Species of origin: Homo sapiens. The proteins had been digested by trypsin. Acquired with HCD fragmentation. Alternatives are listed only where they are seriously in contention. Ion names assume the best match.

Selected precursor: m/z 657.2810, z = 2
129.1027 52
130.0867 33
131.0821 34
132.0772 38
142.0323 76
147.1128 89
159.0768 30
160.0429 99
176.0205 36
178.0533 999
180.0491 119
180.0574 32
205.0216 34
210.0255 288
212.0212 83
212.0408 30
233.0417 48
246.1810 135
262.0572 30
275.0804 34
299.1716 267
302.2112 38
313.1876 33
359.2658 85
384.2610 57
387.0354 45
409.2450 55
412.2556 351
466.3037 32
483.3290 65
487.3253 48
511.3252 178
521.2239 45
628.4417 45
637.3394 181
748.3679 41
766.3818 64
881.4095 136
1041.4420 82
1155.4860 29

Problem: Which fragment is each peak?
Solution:
  147.1128 y1 +K
  246.1810 y2 +V
  409.2450 y3 +Y
  637.3394 y5 +PM
  766.3818 y6 +E
  881.4095 y7 +D
  1041.4420 y8 +C(+57.02)
  521.2239 y8++
  1155.4860 y9 +N
  159.0768 b2 +AS
  129.1027 y1-H2O
  130.0867 y1-NH3
  748.3679 y6-H2O
  131.0821 a2

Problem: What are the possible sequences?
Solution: ASNC(+57.02)DEPMYVK
Est. probability: 0.99